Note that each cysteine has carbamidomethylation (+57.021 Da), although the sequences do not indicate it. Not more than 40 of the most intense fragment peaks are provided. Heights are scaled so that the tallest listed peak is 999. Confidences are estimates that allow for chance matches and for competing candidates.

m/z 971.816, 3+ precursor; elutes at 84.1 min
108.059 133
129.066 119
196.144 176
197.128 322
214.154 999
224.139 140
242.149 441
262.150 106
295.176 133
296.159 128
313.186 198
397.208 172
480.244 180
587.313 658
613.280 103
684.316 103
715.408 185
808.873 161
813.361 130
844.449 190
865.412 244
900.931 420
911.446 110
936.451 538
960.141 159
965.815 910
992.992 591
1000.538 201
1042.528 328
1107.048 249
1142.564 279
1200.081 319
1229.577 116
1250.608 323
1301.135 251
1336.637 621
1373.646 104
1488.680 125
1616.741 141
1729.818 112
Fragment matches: 262.15 y2 | 587.31 y5 | 715.41 y6 | 844.45 y7 | 1000.54 y9 | 1373.65 y12 | 1488.68 y13 | 1616.74 y14 | 808.87 y14(2+) | 1729.82 y15 | 865.41 y15(2+) | 900.93 y16(2+) | 936.45 y17(2+) | 992.99 y18(2+) | 1107.05 y20(2+) | 1142.56 y21(2+) | 1200.08 y22(2+) | 1250.61 y23(2+) | 1301.14 y24(2+) | 1336.64 y25(2+) | 242.15 b2 | 313.19 b3 | 224.14 b2-18 | 295.18 b3-18 | 296.16 b3-17 | 397.21 b4-17 | 613.28 b6-17 | 684.32 b7-17 | 813.36 b8-17 | 911.45 b9-18 | 214.15 a2 | 965.82 precursor-18(3+)
First choice: QIATTDAEVLAALQDDEEGVEKPEVSR (prob. 99%)
Molecular formula: C122H201N33O49
Matched intensity: 86%
Protein match: Uncharacterized protein (AXG93_2381s1380, A0A176VQ56)
Position in protein: 699-725
Taxon: Marchantia polymorpha
Neutral mass: 2912.426 Da
Residues the ladder does not order: Q1-I2, E8-V9, D16-E18, G19-V20, P23-V25, S26-R27

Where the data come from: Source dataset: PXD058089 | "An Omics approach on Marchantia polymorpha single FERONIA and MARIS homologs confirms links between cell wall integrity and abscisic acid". The sample analysed here came from Marchantia polymorpha. Sample conditions: run type: fraction series; material: thallus with rhizoids; pooled conditions: Tak-1, Tak-2, Mpfer-1, Mpmri-1; extract: strong cation exchange fractionation; fraction: SCX fraction 5. Digestion: trypsin. Precursors were fragmented using HCD; instrument: Q Exactive Plus.